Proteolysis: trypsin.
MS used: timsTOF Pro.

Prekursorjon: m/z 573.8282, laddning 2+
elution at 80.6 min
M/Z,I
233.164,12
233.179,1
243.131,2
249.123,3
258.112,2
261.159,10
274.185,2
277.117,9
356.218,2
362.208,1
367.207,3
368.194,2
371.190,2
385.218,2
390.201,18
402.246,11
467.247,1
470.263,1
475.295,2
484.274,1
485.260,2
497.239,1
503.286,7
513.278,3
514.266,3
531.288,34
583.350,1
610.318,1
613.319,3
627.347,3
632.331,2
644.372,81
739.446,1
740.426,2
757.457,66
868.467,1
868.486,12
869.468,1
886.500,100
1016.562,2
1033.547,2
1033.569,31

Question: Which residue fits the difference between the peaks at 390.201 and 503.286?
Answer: gap=113.085; residue=leucine or isoleucine (L/I); residue mass=113.084

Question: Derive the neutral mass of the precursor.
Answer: Using (m/z − 1.00728) × 2, the mass is 1145.642 Da.

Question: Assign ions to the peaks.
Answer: 886.500 -> y7, 644.372 -> y5, 757.457 -> y6, 531.288 -> y4, 1033.569 -> y8, 390.201 -> b3, 868.486 -> y7-H2O, 233.164 -> a2, 402.246 -> y3, 261.159 -> b2, 277.117 -> internal FE, 503.286 -> b4, 627.347 -> y5-NH3, 249.123 -> internal FE-CO, 514.266 -> y4-NH3, 513.278 -> y4-H2O, 740.426 -> y6-NH3, 485.260 -> internal EILE, 385.218 -> y3-NH3, 475.295 -> a4, 356.218 -> internal EIL, 274.185 -> y2, 371.190 -> internal LEQ, 362.208 -> a3, 739.446 -> y6-H2O, 484.274 -> internal ILEQ, 869.468 -> y7-NH3, 470.263 -> internal LEQV

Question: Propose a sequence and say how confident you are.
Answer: IFEILEQVR
Est. probability: 99%

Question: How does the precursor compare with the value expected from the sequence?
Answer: That is an error of -2.3 ppm, since the calculated m/z is 573.8295.